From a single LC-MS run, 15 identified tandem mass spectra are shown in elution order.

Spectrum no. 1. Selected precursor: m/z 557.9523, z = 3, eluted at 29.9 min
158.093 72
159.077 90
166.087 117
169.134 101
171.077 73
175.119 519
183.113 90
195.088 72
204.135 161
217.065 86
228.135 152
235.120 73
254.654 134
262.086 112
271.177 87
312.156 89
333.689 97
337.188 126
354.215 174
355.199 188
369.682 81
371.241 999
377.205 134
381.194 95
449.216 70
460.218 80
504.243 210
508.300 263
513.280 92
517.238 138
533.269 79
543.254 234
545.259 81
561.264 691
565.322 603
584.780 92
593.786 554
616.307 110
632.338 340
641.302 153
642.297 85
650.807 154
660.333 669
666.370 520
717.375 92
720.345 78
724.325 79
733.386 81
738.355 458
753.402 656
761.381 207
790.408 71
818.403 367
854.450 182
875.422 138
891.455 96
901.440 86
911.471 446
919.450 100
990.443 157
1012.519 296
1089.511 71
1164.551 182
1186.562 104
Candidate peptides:
#1 DRSTTVTGTSTGHPVR	99%
Calculated monoisotopic mass: 1670.8336 Da
Precursor error: +0.9 ppm
Intensity explained: 68%
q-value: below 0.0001
Residues the ladder does not order: D1-T4, P14-V15
Peak labels:
* 175.119 = y1
* 371.241 = y3
* 508.300 = y4
* 254.654 = y4 2+
* 565.322 = y5
* 666.370 = y6
* 333.689 = y6 2+
* 753.402 = y7
* 377.205 = y7 2+
* 854.450 = y8
* 911.471 = y9
* 1012.519 = y10
* 460.218 = b4
* 561.264 = b5
* 660.333 = b6
* 761.381 = b7
* 381.194 = b7 2+
* 818.403 = b8
* 919.450 = b9
* 1164.551 = b12
* 158.093 = y1-NH3
* 354.215 = y3-NH3
* 543.254 = b5-H2O
* 901.440 = b9-H2O
* 1089.511 = b11-H2O
* 545.259 = b11-H2O 2+
* 533.269 = a5
* 632.338 = a6
* 733.386 = a7
* 790.408 = a8
* 891.455 = a9
* 159.077 = TG internal
* 195.088 = GH internal
* 235.120 = HP internal
Another precursor seems to contribute: GAVM(+15.99)NPVDHPHGGGEGK/3 at m/z 558.93, with y2 204.135, b3 228.135, y6 504.243, y7 641.302, y8 738.355, y10 990.443, y12 1186.562

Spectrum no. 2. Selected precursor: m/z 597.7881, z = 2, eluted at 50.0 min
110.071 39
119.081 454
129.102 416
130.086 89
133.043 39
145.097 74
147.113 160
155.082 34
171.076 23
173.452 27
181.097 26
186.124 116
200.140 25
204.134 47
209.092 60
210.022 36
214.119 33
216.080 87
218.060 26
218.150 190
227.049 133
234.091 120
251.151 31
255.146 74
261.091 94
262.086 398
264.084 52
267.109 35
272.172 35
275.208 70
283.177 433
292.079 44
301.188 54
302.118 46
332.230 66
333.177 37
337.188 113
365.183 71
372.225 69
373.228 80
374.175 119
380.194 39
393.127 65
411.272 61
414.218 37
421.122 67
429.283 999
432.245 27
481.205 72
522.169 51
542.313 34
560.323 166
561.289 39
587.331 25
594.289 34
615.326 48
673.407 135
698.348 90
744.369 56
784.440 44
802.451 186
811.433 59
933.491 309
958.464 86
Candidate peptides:
#1 TC(+57.02)MELMPGKK	99%
Calculated monoisotopic mass: 1193.5607 Da
Precursor error: +0.8 ppm
Intensity explained: 63%
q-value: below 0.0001
Residues the ladder does not order: T1-C2
Peak labels:
* 147.113 = y1
* 275.208 = y2
* 332.230 = y3
* 429.283 = y4
* 560.323 = y5
* 673.407 = y6
* 802.451 = y7
* 933.491 = y8
* 262.086 = b2
* 393.127 = b3
* 522.169 = b4
* 129.102 = y1-H2O
* 130.086 = y1-NH3
* 411.272 = y4-H2O
* 784.440 = y7-H2O
* 234.091 = a2
* 155.082 = PG internal
* 186.124 = GK internal
* 261.091 = ME internal
* 264.084 = C(+57.02)M-CO internal
* 283.177 = PGK internal
* 292.079 = C(+57.02)M internal
* 374.175 = MEL internal
* 414.218 = MPGK internal
* 421.122 = C(+57.02)ME internal
* 133.043 = Imm-C(cam)

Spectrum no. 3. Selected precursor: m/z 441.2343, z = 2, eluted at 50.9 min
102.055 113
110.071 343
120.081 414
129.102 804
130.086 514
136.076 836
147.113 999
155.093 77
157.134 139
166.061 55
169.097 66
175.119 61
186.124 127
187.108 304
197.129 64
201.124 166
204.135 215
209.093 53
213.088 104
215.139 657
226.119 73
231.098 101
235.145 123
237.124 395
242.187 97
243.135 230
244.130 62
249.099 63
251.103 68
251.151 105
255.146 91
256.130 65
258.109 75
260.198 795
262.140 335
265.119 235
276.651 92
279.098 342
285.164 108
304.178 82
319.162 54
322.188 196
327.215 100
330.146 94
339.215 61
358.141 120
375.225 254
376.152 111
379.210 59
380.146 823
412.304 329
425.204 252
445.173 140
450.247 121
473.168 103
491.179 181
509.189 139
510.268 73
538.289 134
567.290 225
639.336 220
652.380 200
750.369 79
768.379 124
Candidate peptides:
#1 IETYDIK	98%
Calculated monoisotopic mass: 880.4542 Da
Precursor error: -0.2 ppm
Intensity explained: 49%
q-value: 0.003
Residues the ladder does not order: none
Peak labels:
* 147.113 = y1
* 260.198 = y2
* 375.225 = y3
* 538.289 = y4
* 639.336 = y5
* 768.379 = y6
* 243.135 = b2
* 129.102 = y1-H2O
* 130.086 = y1-NH3
* 242.187 = y2-H2O
* 750.369 = y6-H2O
* 215.139 = a2
* 380.146 = TYD internal
* 509.189 = ETYD internal
* 102.055 = Imm-E
* 136.076 = Imm-Y

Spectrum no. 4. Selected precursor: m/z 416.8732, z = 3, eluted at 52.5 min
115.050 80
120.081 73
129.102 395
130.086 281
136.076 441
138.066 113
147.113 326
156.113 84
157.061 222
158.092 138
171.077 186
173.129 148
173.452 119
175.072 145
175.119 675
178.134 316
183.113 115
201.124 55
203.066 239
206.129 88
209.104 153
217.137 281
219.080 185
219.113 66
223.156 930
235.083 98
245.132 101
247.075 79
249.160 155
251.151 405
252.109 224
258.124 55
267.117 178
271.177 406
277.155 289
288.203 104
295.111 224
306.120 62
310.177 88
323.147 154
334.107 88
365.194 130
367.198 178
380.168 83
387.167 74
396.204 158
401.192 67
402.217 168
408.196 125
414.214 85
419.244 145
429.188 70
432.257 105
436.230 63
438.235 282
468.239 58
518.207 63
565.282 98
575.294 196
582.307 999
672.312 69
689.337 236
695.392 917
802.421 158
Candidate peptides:
#1 ISDMLNHAGYK	99%
Calculated monoisotopic mass: 1247.5969 Da
Precursor error: +0.7 ppm
Intensity explained: 27%
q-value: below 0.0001
Residues the ladder does not order: I1-S2, D3-M4
Peak labels:
* 147.113 = y1
* 310.177 = y2
* 367.198 = y3
* 438.235 = y4
* 575.294 = y5
* 689.337 = y6
* 802.421 = y7
* 201.124 = b2
* 129.102 = y1-H2O
* 130.086 = y1-NH3
* 672.312 = y6-NH3
* 183.113 = b2-H2O
* 173.129 = a2
* 323.147 = NHA internal
* 334.107 = SDM internal
* 365.194 = LNH internal
* 380.168 = NHAG internal
* 429.188 = HAGY internal
* 436.230 = LNHA internal
* 136.076 = Imm-Y

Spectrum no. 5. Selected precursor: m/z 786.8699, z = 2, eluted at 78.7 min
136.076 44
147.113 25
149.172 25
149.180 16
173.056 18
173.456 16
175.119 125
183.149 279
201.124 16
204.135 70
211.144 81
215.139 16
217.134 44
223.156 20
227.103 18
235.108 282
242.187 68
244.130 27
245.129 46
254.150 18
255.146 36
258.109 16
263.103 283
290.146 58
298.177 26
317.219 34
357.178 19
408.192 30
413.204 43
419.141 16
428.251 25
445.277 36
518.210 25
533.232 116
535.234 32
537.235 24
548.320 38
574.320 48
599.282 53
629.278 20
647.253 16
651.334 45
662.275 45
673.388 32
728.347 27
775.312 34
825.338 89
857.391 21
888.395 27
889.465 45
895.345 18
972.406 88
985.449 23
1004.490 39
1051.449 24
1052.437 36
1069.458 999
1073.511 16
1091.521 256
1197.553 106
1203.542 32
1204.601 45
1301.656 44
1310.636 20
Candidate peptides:
#1 DFIKPFYEGGEDR	99%
Calculated monoisotopic mass: 1571.7256 Da
Precursor error: -0.2 ppm
Intensity explained: 60%
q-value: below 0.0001
Residues the ladder does not order: D1-F2, G9-E11
Peak labels:
* 175.119 = y1
* 290.146 = y2
* 533.232 = y5
* 662.275 = y6
* 825.338 = y7
* 972.406 = y8
* 1069.458 = y9
* 535.234 = y9 2+
* 1197.553 = y10
* 599.282 = y10 2+
* 1310.636 = y11
* 263.103 = b2
* 1051.449 = y9-H2O
* 1052.437 = y9-NH3
* 235.108 = a2
* 217.134 = PF-CO internal
* 242.187 = IK internal
* 245.129 = PF internal
* 408.192 = PFY internal
* 537.235 = PFYE internal
* 136.076 = Imm-Y

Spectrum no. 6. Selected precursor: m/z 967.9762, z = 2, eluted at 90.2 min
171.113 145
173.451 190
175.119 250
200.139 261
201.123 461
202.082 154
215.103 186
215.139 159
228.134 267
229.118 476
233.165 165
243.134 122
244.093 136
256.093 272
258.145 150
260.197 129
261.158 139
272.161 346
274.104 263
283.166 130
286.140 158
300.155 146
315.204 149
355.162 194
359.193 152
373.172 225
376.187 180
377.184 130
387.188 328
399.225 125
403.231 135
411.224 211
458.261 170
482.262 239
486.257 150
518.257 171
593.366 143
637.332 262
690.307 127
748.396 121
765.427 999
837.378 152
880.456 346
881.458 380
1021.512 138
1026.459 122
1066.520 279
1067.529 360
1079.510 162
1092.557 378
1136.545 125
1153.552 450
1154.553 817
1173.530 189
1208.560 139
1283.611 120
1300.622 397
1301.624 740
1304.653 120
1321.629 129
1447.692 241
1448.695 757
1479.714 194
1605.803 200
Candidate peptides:
#1 DIVQSALENKFGDDVER	99%
Calculated monoisotopic mass: 1933.9381 Da
Precursor error: -0.1 ppm
Intensity explained: 15%
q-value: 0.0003
Residues the ladder does not order: D1-I2, V3-Q4, S5-A6, N9-K10, G12-D13, V15-E16
Peak labels:
* 175.119 = y1
* 403.231 = y3
* 518.257 = y4
* 690.307 = y6
* 837.378 = y7
* 1079.510 = y9
* 1208.560 = y10
* 1321.629 = y11
* 1479.714 = y13
* 229.118 = b2
* 201.123 = a2

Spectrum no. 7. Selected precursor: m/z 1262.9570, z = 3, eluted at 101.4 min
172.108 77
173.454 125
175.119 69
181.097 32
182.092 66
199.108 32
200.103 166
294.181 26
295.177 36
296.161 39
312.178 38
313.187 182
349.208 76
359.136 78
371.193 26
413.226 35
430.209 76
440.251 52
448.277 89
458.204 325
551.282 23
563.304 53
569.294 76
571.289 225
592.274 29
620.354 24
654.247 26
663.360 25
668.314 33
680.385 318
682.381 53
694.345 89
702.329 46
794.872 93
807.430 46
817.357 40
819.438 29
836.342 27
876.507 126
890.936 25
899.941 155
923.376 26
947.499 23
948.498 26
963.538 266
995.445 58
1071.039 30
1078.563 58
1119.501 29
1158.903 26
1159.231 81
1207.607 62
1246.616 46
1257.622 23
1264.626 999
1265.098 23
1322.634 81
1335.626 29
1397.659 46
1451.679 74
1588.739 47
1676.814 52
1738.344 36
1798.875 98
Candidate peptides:
#1 QAIPTIQEIHQSDADLLDPLHEDEDSPVPGLTHR	90%
Calculated monoisotopic mass: 3785.8497 Da
Precursor error: -0.1 ppm
Intensity explained: 47%
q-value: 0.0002
Residues the ladder does not order: Q1-A2, P4-D18, P19-L20, P27-V28, P29-L31
Peak labels:
* 175.119 = y1
* 312.178 = y2
* 413.226 = y3
* 680.385 = y6
* 876.507 = y8
* 963.538 = y9
* 1078.563 = y10
* 1207.607 = y11
* 1322.634 = y12
* 1451.679 = y13
* 1588.739 = y14
* 794.872 = y14 2+
* 1798.875 = y16
* 899.941 = y16 2+
* 1158.903 = y31 3+
* 200.103 = b2
* 313.187 = b3
* 1738.344 = b32 2+
* 663.360 = y6-NH3
* 890.936 = y16-H2O 2+
* 182.092 = b2-H2O
* 295.177 = b3-H2O
* 296.161 = b3-NH3
* 172.108 = a2
* 294.181 = PVP internal
* 371.193 = IQE internal
* 440.251 = PTIQ internal
* 569.294 = PTIQE internal
* 592.274 = PLHED internal
* 682.381 = PTIQEI internal
* 1159.231 = y31 3+ isotope

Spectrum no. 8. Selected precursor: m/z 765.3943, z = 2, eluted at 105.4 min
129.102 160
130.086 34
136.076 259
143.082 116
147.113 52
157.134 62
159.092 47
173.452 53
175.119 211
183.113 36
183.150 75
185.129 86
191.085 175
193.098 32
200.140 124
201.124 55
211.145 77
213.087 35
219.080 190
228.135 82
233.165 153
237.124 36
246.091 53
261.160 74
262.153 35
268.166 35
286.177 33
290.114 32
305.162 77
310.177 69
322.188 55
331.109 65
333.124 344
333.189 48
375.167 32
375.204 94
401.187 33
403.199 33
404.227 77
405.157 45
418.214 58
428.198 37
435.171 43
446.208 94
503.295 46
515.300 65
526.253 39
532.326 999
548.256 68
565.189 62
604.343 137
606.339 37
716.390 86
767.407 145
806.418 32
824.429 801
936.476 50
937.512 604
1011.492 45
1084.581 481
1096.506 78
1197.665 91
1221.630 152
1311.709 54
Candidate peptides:
#1 SMNLFLGYTVAASR	99%
Calculated monoisotopic mass: 1528.7708 Da
Precursor error: +2.1 ppm
Intensity explained: 61%
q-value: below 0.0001
Residues the ladder does not order: S1-M2
Peak labels:
* 175.119 = y1
* 262.153 = y2
* 333.189 = y3
* 404.227 = y4
* 503.295 = y5
* 604.343 = y6
* 767.407 = y7
* 824.429 = y8
* 937.512 = y9
* 1084.581 = y10
* 1197.665 = y11
* 1311.709 = y12
* 219.080 = b2
* 333.124 = b3
* 446.208 = b4
* 375.204 = y7-H2O 2+
* 806.418 = y8-H2O
* 428.198 = b4-H2O
* 191.085 = a2
* 418.214 = a4
* 143.082 = AA internal
* 183.113 = TV-H2O internal
* 200.140 = NL-CO internal
* 201.124 = TV internal
* 228.135 = NL internal
* 233.165 = LF-CO internal
* 246.091 = MN internal
* 261.160 = LF internal
* 136.076 = Imm-Y

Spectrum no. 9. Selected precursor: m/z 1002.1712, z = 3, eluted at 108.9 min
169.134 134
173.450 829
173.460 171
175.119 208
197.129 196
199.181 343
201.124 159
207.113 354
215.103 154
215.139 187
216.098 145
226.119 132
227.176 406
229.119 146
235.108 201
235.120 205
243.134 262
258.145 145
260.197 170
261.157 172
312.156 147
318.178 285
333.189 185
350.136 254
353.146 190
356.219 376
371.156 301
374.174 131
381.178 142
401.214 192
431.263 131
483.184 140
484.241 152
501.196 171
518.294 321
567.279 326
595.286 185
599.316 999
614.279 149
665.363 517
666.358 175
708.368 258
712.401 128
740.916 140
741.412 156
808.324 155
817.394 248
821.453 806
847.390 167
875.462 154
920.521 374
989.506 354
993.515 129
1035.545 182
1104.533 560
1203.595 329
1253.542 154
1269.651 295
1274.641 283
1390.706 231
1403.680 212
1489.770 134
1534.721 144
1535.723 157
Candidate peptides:
#1 DSNTTLDLAPGSEITVGNNNAVGVFSLGNK	90%
Calculated monoisotopic mass: 3003.4785 Da
Precursor error: +4.4 ppm
Intensity explained: 26%
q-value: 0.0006
Residues the ladder does not order: D1-T15, G17-A21, G23-V24, N29-K30
Peak labels:
* 261.157 = y2
* 318.178 = y3
* 431.263 = y4
* 518.294 = y5
* 665.363 = y6
* 333.189 = y6 2+
* 821.453 = y8
* 920.521 = y9
* 1390.706 = y14
* 1489.770 = y15
* 501.196 = b5-H2O
* 614.279 = b6-H2O
* 226.119 = APG internal
* 258.145 = TVG internal
* 371.156 = PGSE internal
* 484.241 = PGSEI internal
Another precursor seems to contribute: ILELMEAVDNYIPTPER/2 at m/z 1002.01, with y1 175.119, b2 227.176, b3 356.219, y3 401.214, y5 599.316, y6 712.401, y7 875.462, y8 989.506, y9 1104.533, y10 1203.595, y11 1274.641, y12 1403.680, y13 1534.721

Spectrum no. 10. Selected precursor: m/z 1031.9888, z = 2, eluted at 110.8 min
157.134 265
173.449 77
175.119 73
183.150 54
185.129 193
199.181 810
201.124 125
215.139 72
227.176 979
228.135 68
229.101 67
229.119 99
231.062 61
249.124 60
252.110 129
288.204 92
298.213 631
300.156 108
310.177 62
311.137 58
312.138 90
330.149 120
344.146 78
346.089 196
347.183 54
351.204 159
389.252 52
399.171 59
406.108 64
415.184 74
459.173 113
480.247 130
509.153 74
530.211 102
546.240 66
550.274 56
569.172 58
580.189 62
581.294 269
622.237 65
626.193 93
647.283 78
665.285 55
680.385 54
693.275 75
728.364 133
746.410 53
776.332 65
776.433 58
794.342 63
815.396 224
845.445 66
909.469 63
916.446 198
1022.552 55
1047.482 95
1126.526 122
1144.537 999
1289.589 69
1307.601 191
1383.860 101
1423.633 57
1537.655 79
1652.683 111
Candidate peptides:
#1 LIAIDDDYPMTSFTEGFK	99%
Calculated monoisotopic mass: 2061.9605 Da
Precursor error: +1.2 ppm
Intensity explained: 75%
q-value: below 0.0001
Residues the ladder does not order: G16-K18
Peak labels:
* 351.204 = y3
* 480.247 = y4
* 581.294 = y5
* 728.364 = y6
* 815.396 = y7
* 916.446 = y8
* 1047.482 = y9
* 1144.537 = y10
* 1307.601 = y11
* 1537.655 = y13
* 1652.683 = y14
* 227.176 = b2
* 298.213 = b3
* 1126.526 = y10-H2O
* 1289.589 = y11-H2O
* 199.181 = a2
* 157.134 = IA-CO internal
* 185.129 = IA internal
* 201.124 = ID-CO internal
* 229.101 = PM internal
* 229.119 = ID internal
* 231.062 = DD internal
* 249.124 = FT internal
* 300.156 = AID internal
* 312.138 = PMT-H2O internal
* 330.149 = PMT internal
* 344.146 = IDD internal
* 346.089 = DDD internal
* 415.184 = AIDD internal
* 459.173 = IDDD internal
* 509.153 = DDDY internal

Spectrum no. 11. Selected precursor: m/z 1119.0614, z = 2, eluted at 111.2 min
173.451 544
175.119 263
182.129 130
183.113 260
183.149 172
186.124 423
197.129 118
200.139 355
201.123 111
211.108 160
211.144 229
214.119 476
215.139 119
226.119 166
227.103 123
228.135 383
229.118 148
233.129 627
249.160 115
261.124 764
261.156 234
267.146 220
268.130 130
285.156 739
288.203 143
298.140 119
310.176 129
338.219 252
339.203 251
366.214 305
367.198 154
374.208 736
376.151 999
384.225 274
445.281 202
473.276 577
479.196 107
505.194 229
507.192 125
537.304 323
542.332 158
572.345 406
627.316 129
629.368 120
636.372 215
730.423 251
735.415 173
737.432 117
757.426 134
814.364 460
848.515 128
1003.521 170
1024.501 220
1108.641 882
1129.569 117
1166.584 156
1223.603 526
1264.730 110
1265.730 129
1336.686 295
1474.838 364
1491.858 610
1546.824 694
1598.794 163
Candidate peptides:
#1 ALPYDMPIIGYGTDNINTLR	90%
Calculated monoisotopic mass: 2236.1198 Da
Precursor error: -5.2 ppm
Intensity explained: 13%
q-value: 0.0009
Residues the ladder does not order: A1-M6, P7-I8, G12-D14, N15-T18
Peak labels:
* 175.119 = y1
* 288.203 = y2
* 730.423 = y6
* 1003.521 = y9
* 1166.584 = y10
* 1223.603 = y11
* 1336.686 = y12
* 1546.824 = y14

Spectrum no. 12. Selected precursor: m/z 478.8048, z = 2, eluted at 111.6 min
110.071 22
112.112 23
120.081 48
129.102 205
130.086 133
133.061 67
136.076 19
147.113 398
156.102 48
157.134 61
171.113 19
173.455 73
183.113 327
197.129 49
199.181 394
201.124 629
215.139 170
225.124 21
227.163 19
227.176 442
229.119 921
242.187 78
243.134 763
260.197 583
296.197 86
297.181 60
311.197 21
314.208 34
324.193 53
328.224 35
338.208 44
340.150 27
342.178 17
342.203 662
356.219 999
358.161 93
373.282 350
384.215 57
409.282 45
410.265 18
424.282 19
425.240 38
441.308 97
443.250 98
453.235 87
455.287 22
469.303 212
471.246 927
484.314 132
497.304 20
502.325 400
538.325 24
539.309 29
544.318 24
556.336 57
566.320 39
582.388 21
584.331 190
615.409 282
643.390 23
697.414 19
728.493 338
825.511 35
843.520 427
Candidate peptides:
#1 IDLIEILK	99%
Calculated monoisotopic mass: 955.5954 Da
Precursor error: -0.4 ppm
Intensity explained: 85%
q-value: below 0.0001
Residues the ladder does not order: none
Peak labels:
* 147.113 = y1
* 260.197 = y2
* 373.282 = y3
* 502.325 = y4
* 615.409 = y5
* 728.493 = y6
* 843.520 = y7
* 229.119 = b2
* 342.203 = b3
* 455.287 = b4
* 584.331 = b5
* 697.414 = b6
* 129.102 = y1-H2O
* 130.086 = y1-NH3
* 242.187 = y2-H2O
* 484.314 = y4-H2O
* 825.511 = y7-H2O
* 324.193 = b3-H2O
* 566.320 = b5-H2O
* 201.124 = a2
* 314.208 = a3
* 556.336 = a5
* 199.181 = LI-CO internal
* 215.139 = IE-CO internal
* 225.124 = IE-H2O internal
* 227.176 = LI internal
* 243.134 = IE internal
* 338.208 = LIE-H2O internal
* 356.219 = LIE internal
* 469.303 = LIEI internal
* 471.246 = DLIE internal

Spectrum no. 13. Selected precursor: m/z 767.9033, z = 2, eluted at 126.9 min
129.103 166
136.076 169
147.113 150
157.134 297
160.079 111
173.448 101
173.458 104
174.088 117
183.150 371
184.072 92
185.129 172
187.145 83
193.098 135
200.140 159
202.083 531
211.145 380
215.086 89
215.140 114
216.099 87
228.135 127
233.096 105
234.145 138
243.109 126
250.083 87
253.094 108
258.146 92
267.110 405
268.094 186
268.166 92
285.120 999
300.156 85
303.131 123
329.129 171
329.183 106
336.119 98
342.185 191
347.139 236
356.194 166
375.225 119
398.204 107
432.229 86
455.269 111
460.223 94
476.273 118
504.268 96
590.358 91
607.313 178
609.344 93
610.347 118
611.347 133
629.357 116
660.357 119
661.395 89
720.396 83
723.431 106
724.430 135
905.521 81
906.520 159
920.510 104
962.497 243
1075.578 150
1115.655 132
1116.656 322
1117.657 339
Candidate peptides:
#1 MTNLINQIMELSK	99%
Calculated monoisotopic mass: 1533.7895 Da
Precursor error: +1.7 ppm
Intensity explained: 19%
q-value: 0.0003
Residues the ladder does not order: M1-T2, N6-Q7, E10-L11
Peak labels:
* 147.113 = y1
* 234.145 = y2
* 476.273 = y4
* 607.313 = y5
* 720.396 = y6
* 962.497 = y8
* 1075.578 = y9
* 233.096 = b2
* 347.139 = b3
* 460.223 = b4
* 129.103 = y1-H2O
* 215.086 = b2-H2O
* 329.129 = b3-H2O
* 432.229 = a4

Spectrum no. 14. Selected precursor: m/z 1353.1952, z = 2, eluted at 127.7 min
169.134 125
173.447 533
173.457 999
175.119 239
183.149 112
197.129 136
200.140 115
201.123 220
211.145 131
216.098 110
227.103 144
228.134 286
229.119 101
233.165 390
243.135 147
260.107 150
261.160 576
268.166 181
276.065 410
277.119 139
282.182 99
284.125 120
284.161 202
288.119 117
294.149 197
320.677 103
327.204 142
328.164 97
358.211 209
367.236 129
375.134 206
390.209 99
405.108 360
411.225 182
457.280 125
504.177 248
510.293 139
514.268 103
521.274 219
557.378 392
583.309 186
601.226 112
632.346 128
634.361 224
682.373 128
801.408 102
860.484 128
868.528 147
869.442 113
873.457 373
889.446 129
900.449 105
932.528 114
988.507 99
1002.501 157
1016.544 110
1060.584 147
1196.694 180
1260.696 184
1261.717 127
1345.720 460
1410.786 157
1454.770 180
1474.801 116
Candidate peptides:
#1 FIVC(+57.02)DEPVSALDVSIQAQVLNLM(+15.99)K	90%
Calculated monoisotopic mass: 2704.3816 Da
Precursor error: -2.1 ppm
Intensity explained: 23%
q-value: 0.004
Residues the ladder does not order: F1-I2, V3-L11, D12-V13, S14-I15, A17-V19, N21-L22, M23-K24
Peak labels:
* 294.149 = y2
* 521.274 = y4
* 634.361 = y5
* 932.528 = y8
* 1060.584 = y9
* 1260.696 = y11
* 1474.801 = y13
* 261.160 = b2
* 277.119 = y2-NH3
* 390.209 = y3-NH3
* 457.280 = y4-CH4SO
* 868.528 = y8-CH4SO
* 1196.694 = y11-CH4SO
* 233.165 = a2

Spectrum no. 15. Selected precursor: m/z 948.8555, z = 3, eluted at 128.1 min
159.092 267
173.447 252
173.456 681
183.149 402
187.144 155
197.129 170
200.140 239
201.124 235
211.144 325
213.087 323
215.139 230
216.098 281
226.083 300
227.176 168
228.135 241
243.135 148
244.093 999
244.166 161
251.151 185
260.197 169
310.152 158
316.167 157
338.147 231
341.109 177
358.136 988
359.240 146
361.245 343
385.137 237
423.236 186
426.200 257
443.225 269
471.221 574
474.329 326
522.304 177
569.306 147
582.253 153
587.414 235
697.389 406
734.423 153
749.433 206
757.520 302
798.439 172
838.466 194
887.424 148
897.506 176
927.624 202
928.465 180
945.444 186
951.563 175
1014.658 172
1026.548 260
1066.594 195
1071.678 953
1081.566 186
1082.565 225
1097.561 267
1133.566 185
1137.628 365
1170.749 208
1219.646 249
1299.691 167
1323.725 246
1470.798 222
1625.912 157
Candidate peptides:
#1 NENIVLTAHINPDGDAVGSGLGLLLTLK	90%
Calculated monoisotopic mass: 2843.5393 Da
Precursor error: +1.9 ppm
Intensity explained: 45%
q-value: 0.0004
Residues the ladder does not order: N1-E2, V5-N11, P12-A16, G20-L21, G22-L23, L27-K28
Peak labels:
* 260.197 = y2
* 361.245 = y3
* 474.329 = y4
* 587.414 = y5
* 757.520 = y7
* 927.624 = y9
* 1014.658 = y10
* 1071.678 = y11
* 1170.749 = y12
* 1625.912 = y17
* 244.093 = b2
* 358.136 = b3
* 471.221 = b4
* 1219.646 = b11
* 226.083 = b2-H2O
* 341.109 = b3-NH3
* 216.098 = a2
* 443.225 = a4
* 228.135 = AVG internal
* 310.152 = TAH internal
* 385.137 = PDGD internal
* 423.236 = LTAH internal

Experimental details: Organism(s): Fusobacterium nucleatum subsp. nucleatum ATCC 23726. Experimental condition: strain: ATCC 23726; material: cells; genome: NZ_CP028109.1. Protease used: trypsin. Recorded with HCD fragmentation (instrument: Orbitrap Fusion).